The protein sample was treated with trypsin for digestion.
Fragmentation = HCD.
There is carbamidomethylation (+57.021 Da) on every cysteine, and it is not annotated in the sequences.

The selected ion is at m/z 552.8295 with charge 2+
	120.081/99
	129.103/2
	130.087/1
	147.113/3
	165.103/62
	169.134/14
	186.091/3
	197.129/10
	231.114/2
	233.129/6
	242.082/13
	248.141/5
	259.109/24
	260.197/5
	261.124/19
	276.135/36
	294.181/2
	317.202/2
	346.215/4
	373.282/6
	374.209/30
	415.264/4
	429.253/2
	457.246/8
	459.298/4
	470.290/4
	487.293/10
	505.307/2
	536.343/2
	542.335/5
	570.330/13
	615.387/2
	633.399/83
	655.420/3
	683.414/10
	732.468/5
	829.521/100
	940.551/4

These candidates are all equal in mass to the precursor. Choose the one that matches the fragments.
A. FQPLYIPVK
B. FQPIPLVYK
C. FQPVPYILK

Candidate C, FQPVPYILK. Matched fragment ions of the b and y series: 5 for A, 5 for B and 10 for C.

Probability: 0.99
Fragment matches: 147.11: y1; 260.20: y2; 373.28: y3; 536.34: y4; 633.40: y5; 317.20: y5^2; 732.47: y6; 829.52: y7; 415.26: y7^2; 276.14: b2; 129.10: y1-H2O; 130.09: y1-NH3; 940.55: y8-NH3; 259.11: b2-NH3; 248.14: a2; 169.13: internal PV-CO; 197.13: internal PV; 233.13: internal PY-CO; 261.12: internal PY; 294.18: internal PVP; 374.21: internal PYI; 457.25: internal PVPY; 487.29: internal PYIL; 570.33: internal PVPYI; 683.41: internal PVPYIL; 120.08: immonium F